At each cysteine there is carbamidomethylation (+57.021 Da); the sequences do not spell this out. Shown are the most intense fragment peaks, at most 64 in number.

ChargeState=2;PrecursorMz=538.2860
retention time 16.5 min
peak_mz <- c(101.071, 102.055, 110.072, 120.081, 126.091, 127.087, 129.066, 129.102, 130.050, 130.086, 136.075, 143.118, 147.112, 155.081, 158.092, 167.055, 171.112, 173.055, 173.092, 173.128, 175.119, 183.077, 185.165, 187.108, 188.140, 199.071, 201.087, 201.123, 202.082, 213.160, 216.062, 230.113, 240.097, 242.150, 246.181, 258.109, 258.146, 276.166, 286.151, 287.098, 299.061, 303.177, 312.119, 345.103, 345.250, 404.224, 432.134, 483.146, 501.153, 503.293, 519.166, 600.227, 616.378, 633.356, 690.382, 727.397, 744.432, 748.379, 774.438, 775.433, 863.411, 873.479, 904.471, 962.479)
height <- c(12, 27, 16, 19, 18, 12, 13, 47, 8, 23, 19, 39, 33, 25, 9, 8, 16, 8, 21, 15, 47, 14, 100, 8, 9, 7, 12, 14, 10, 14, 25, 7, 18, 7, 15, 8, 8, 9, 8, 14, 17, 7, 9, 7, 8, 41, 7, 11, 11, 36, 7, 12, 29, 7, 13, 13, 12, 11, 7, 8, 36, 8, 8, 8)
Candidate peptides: {"LVDDNSSVVK": "99%"}
Modified residues: none
Elemental formula: C45H78N12O18
Precursor mass error: +1.6 ppm
Intensity explained: 29%
Cleavages seen: 7 of 9
From protein: Ornithine aminotransferase (PTTT1_LOCUS13714, A0A8J9SIF5)
Location: 143-152
Organism: Phaeodactylum tricornutum
Measured neutral mass: 1074.557 Da
Residues the ladder does not order: N5-S7
Labelled peaks: y1-H2O = 129.102 | y1-NH3 = 130.086 | y1 = 147.112 | a2 = 185.165 | b2 = 213.160 | y2 = 246.181 | internal DDN = 345.103 | y3 = 345.250 | internal DDNS = 432.134 | y6 = 633.356 | y7 = 748.379 | y8 = 863.411 | y9 = 962.479

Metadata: Sample origin: Phaeodactylum tricornutum. Peptides were produced with trypsin as the protease. The instrument in this experiment was Q Exactive HF; ions were fragmented by HCD.